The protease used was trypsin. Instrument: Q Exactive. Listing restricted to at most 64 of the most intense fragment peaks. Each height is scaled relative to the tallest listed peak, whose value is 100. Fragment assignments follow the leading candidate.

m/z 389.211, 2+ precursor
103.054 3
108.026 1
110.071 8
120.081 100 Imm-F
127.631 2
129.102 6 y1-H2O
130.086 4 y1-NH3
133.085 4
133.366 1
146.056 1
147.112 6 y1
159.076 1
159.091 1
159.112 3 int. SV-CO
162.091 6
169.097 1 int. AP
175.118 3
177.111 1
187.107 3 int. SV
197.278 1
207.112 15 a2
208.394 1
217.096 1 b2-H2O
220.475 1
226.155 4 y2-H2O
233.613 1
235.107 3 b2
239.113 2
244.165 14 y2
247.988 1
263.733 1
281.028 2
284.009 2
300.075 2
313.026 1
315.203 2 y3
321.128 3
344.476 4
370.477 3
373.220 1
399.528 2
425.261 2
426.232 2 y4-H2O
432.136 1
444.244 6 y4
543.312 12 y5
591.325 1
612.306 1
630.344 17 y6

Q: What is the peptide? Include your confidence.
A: FSVEAPK
Confidence in the match: confident

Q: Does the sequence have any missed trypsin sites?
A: No, none.

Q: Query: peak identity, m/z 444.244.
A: m/z 444.244 is y4: the last 4 residues (EAPK), charge 1+.

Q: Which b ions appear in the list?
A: b2.